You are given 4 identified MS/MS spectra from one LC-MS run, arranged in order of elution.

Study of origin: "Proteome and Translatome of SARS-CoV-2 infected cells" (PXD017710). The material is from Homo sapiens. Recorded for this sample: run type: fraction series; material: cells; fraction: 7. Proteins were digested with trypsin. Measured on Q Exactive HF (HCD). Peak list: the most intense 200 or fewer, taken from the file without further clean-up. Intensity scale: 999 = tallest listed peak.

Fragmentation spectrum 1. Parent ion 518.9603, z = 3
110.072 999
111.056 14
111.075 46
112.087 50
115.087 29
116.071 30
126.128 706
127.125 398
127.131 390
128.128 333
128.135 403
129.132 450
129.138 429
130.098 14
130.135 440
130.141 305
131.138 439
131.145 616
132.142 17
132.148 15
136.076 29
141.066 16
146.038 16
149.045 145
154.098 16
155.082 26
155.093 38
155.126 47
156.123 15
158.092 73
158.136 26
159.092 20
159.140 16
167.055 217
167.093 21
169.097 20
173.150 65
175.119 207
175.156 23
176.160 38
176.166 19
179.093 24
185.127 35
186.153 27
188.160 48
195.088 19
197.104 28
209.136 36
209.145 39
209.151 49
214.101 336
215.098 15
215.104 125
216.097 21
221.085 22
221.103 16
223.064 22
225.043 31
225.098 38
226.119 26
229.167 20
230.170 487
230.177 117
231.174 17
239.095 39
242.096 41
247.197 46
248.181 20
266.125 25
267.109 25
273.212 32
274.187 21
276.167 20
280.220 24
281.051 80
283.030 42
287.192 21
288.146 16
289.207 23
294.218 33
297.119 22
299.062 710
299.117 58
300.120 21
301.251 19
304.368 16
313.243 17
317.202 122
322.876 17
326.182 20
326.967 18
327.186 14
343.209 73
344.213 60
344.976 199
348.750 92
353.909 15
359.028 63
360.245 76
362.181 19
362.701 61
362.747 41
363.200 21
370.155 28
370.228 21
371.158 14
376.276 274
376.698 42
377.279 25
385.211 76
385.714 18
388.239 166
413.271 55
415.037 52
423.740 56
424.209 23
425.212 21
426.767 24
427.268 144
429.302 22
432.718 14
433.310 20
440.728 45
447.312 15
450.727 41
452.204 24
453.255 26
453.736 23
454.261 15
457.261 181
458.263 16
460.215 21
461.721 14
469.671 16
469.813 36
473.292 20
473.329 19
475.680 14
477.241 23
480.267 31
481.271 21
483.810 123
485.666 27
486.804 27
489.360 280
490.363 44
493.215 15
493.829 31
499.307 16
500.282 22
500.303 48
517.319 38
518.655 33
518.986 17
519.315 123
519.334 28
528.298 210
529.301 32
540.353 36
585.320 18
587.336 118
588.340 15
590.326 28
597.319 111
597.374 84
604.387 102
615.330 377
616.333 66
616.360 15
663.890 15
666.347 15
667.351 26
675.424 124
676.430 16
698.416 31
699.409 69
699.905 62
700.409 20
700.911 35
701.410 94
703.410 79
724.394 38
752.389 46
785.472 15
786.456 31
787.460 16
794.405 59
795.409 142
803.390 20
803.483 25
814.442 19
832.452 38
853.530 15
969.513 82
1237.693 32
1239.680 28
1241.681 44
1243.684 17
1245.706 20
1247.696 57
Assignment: [TMT6plex]-SAS[Dehydrated]ASHQADIK[TMT6plex]
Est. probability: 0.85
Also possible: another sequence or form, probability 0.15
Fragment annotation: {"110.072": "Imm-H", "111.075": "Imm-H isotope", "126.128": "reporter ion", "127.125": "reporter ion", "127.131": "reporter ion", "128.128": "reporter ion", "128.135": "reporter ion", "129.132": "reporter ion", "129.138": "reporter ion", "130.135": "reporter ion", "130.141": "reporter ion", "131.138": "reporter ion", "131.145": "reporter ion", "132.142": "reporter ion isotope", "132.148": "reporter ion isotope", "230.170": "intact tag", "231.174": "intact tag isotope", "289.207": "a1+", "317.202": "b1+", "360.245": "a2+", "370.228": "b2-H2O+", "376.276": "y1+", "376.698": "b6++", "377.279": "y1+ isotope", "388.239": "b2+", "440.728": "b7++", "457.261": "b3+", "458.263": "b3+ isotope", "489.360": "y2+", "490.363": "y2+ isotope", "500.303": "a4+", "528.298": "b4+", "529.301": "b4+ isotope", "587.336": "a5+", "588.340": "a5+ isotope", "597.319": "b5-H2O+", "604.387": "y3+", "615.330": "b5+", "616.333": "b5+ isotope", "675.424": "y4+", "676.430": "y4+ isotope", "724.394": "a6+", "752.389": "b6+", "785.472": "y5-H2O+", "786.456": "y5-NH3+", "787.460": "y5-NH3+ isotope", "803.483": "y5+"}

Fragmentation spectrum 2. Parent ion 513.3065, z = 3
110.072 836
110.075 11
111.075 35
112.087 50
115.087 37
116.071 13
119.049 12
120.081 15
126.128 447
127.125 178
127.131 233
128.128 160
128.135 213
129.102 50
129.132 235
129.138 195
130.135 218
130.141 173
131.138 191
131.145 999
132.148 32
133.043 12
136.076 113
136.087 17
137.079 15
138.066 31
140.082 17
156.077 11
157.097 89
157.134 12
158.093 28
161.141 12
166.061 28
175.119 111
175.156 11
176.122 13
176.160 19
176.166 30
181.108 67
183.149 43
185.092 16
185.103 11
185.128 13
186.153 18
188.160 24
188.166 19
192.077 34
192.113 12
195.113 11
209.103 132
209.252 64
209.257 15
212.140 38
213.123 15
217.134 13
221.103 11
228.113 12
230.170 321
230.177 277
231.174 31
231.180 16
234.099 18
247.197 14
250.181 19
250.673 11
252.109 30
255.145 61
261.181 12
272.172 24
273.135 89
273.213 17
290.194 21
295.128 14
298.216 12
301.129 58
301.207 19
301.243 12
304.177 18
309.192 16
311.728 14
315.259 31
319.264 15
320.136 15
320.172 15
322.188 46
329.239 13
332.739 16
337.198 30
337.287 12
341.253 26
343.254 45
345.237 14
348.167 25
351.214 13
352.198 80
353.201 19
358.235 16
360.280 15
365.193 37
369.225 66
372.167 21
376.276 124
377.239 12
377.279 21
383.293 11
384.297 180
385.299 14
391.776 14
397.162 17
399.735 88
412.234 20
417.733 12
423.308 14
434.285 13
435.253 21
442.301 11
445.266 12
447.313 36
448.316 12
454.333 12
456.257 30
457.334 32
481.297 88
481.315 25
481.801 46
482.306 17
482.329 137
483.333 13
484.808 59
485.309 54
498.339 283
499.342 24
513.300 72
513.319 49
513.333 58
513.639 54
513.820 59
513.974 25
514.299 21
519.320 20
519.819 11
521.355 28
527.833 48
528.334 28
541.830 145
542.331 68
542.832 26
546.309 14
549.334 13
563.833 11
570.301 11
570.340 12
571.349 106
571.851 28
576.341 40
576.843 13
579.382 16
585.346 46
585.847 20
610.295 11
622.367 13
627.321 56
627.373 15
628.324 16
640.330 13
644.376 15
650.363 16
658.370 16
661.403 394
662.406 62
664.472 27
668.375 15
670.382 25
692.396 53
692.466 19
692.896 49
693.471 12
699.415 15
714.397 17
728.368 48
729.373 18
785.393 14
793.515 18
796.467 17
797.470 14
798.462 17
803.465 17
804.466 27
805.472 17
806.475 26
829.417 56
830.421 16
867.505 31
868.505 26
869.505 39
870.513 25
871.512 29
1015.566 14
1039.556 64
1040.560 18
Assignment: [TMT6plex]-IRPITTGNSPPR
Est. probability: 0.99
Fragment annotation: {"112.087": "Imm-R-NH3", "126.128": "reporter ion", "127.125": "reporter ion", "127.131": "reporter ion", "128.128": "reporter ion", "128.135": "reporter ion", "129.132": "reporter ion", "129.138": "reporter ion", "130.135": "reporter ion", "130.141": "reporter ion", "131.138": "reporter ion", "131.145": "reporter ion", "132.148": "reporter ion isotope", "158.093": "y1-NH3+", "175.119": "y1+", "176.122": "y1+ isotope", "230.170": "intact tag", "231.174": "intact tag isotope", "250.181": "b2++", "255.145": "y2-NH3+", "272.172": "y2+", "290.194": "b3-NH3++", "315.259": "a1+", "343.254": "b1+", "351.214": "y3-H2O+", "352.198": "y3-NH3+", "353.201": "y3-NH3+ isotope", "369.225": "y3+", "456.257": "y4+", "482.329": "b2-NH3+", "483.333": "b2-NH3+ isotope", "484.808": "b7++", "485.309": "b7++ isotope", "541.830": "b8++", "542.331": "b8++ isotope", "542.832": "b8++ 2nd isotope", "570.301": "y5+", "576.341": "b9-H2O++", "576.843": "b9-H2O++ isotope", "579.382": "b3-NH3+", "585.346": "b9++", "585.847": "b9++ isotope", "610.295": "y6-NH3+", "627.321": "y6+", "628.324": "y6+ isotope", "692.466": "b4-NH3+", "693.471": "b4-NH3+ isotope", "728.368": "y7+", "729.373": "y7+ isotope", "793.515": "b5-NH3+", "829.417": "y8+", "830.421": "y8+ isotope", "1039.556": "y10+", "1040.560": "y10+ isotope"}

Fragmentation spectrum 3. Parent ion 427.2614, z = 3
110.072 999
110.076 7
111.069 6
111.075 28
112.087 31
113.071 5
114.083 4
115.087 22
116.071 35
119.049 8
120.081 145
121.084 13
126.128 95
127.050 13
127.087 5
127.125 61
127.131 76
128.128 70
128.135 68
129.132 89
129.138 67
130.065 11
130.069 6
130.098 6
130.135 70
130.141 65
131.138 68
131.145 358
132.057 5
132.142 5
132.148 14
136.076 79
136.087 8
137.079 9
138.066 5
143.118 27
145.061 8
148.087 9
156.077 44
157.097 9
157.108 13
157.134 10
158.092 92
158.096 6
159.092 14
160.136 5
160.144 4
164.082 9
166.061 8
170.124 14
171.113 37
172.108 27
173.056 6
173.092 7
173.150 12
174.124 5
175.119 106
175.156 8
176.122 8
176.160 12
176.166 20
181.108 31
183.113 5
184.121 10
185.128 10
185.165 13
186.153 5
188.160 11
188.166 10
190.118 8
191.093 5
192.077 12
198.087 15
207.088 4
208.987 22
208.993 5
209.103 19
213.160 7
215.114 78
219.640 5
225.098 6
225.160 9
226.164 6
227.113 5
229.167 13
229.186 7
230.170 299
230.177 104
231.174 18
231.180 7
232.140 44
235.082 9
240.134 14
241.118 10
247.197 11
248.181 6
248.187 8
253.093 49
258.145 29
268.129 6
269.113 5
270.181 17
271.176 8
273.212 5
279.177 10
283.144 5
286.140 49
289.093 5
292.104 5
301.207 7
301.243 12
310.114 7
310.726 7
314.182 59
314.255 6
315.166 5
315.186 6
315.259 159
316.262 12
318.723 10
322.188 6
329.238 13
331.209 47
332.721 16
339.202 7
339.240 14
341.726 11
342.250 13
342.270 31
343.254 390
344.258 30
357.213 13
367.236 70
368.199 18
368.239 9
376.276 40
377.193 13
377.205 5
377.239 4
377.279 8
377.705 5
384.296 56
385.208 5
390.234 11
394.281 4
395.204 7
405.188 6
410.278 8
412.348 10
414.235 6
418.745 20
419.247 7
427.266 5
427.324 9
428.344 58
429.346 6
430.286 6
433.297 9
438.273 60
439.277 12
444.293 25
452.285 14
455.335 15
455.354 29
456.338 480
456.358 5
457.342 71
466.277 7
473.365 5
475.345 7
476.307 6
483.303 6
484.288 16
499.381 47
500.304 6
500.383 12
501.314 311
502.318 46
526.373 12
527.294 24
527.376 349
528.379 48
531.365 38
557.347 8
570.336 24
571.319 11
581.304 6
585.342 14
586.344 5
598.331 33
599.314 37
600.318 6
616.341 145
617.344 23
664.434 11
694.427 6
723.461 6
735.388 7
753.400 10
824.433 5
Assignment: [TMT6plex]-ILAHN[Deamidated]GLVGR
Est. probability: 0.99
Fragment annotation: {"110.072": "Imm-H", "111.075": "Imm-H isotope", "112.087": "Imm-R-NH3", "126.128": "reporter ion", "127.125": "reporter ion", "127.131": "reporter ion", "128.128": "reporter ion", "128.135": "reporter ion", "129.132": "reporter ion", "129.138": "reporter ion", "130.135": "reporter ion", "130.141": "reporter ion", "131.138": "reporter ion", "131.145": "reporter ion", "132.142": "reporter ion isotope", "132.148": "reporter ion isotope", "143.118": "GL-CO internal", "145.061": "N[Deamidated]G-CO internal", "157.097": "VG internal", "157.108": "y1-H2O+", "157.134": "LA-CO internal", "158.092": "y1-NH3+", "171.113": "GL internal", "173.056": "N[Deamidated]G internal", "175.119": "y1+", "176.122": "y1+ isotope", "181.108": "AH-CO internal", "185.128": "LA internal", "185.165": "LV-CO internal", "209.103": "AH internal", "213.160": "LV internal", "215.114": "y2-NH3+", "225.098": "HN[Deamidated]-CO internal", "230.170": "intact tag", "231.174": "intact tag isotope", "232.140": "y2+", "253.093": "HN[Deamidated] internal", "270.181": "GLV internal", "286.140": "N[Deamidated]GL internal", "310.114": "HN[Deamidated]G internal", "314.182": "y3-NH3+", "315.186": "y3-NH3+ isotope", "315.259": "a1+", "316.262": "a1+ isotope", "322.188": "LAH internal", "331.209": "y3+", "332.721": "b4++", "343.254": "b1+", "344.258": "b1+ isotope", "377.205": "y7++", "385.208": "N[Deamidated]GLV internal", "390.234": "b5++", "418.745": "b6++", "419.247": "b6++ isotope", "444.293": "y4+", "456.338": "b2+", "457.342": "b2+ isotope", "466.277": "b7-H2O++", "484.288": "y5-NH3+", "499.381": "a3+", "500.383": "a3+ isotope", "501.314": "y5+", "502.318": "y5+ isotope", "527.376": "b3+", "528.379": "b3+ isotope", "599.314": "y6-NH3+", "600.318": "y6-NH3+ isotope", "616.341": "y6+", "617.344": "y6+ isotope", "664.434": "b4+", "753.400": "y7+", "824.433": "y8+"}

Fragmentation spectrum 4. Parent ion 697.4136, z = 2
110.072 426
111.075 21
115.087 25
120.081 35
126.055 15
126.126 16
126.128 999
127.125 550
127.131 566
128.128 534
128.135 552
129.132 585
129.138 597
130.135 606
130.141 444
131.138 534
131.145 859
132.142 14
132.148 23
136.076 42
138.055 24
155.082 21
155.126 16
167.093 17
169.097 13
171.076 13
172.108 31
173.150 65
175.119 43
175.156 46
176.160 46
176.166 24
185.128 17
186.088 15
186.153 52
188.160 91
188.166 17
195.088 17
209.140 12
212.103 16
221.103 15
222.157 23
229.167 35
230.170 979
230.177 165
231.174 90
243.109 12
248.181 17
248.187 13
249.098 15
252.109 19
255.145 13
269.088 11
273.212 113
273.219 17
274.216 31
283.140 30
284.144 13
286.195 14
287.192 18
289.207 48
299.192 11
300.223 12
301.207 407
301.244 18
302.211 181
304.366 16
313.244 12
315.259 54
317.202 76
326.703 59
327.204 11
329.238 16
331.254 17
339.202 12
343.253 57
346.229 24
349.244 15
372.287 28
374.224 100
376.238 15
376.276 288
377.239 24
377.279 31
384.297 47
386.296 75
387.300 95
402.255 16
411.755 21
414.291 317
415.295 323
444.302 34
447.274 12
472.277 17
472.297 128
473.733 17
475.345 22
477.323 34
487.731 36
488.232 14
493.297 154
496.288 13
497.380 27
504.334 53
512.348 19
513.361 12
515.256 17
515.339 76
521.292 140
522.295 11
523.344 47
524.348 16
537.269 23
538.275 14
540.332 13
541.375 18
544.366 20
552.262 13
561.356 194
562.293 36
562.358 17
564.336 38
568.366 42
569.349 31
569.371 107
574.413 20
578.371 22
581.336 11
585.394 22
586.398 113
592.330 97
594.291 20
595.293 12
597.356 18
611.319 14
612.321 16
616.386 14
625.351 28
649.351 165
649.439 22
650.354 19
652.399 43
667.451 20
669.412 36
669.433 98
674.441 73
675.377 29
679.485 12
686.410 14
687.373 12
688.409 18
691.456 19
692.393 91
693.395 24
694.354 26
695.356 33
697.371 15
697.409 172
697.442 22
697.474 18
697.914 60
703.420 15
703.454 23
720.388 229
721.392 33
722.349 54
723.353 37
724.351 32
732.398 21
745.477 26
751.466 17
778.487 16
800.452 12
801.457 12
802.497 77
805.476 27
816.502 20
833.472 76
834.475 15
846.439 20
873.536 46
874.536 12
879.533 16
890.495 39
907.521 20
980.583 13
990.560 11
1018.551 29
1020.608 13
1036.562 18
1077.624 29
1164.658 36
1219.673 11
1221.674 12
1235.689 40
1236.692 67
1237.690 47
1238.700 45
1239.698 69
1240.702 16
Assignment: [TMT6plex]-SGFAGAIGQK[TMT6plex]
Est. probability: 0.99
Fragment annotation: {"120.081": "Imm-F", "126.126": "reporter ion", "126.128": "reporter ion", "127.125": "reporter ion", "127.131": "reporter ion", "128.128": "reporter ion", "128.135": "reporter ion", "129.132": "reporter ion", "129.138": "reporter ion", "130.135": "reporter ion", "130.141": "reporter ion", "131.138": "reporter ion", "131.145": "reporter ion", "132.142": "reporter ion isotope", "132.148": "reporter ion isotope", "230.170": "intact tag", "231.174": "intact tag isotope", "289.207": "a1+", "317.202": "b1+", "346.229": "a2+", "374.224": "b2+", "376.276": "y1+", "377.279": "y1+ isotope", "493.297": "a3+", "504.334": "y2+", "521.292": "b3+", "522.295": "b3+ isotope", "561.356": "y3+", "562.358": "y3+ isotope", "564.336": "a4+", "592.330": "b4+", "649.351": "b5+", "650.354": "b5+ isotope", "674.441": "y4+", "688.409": "p-H2O++", "692.393": "a6+", "693.395": "a6+ isotope", "697.409": "p++", "697.914": "p++ isotope", "720.388": "b6+", "721.392": "b6+ isotope", "745.477": "y5+", "802.497": "y6+", "805.476": "a7+", "833.472": "b7+", "834.475": "b7+ isotope", "873.536": "y7+", "874.536": "y7+ isotope", "890.495": "b8+", "990.560": "a9+", "1018.551": "b9+", "1020.608": "y8+", "1077.624": "y9+"}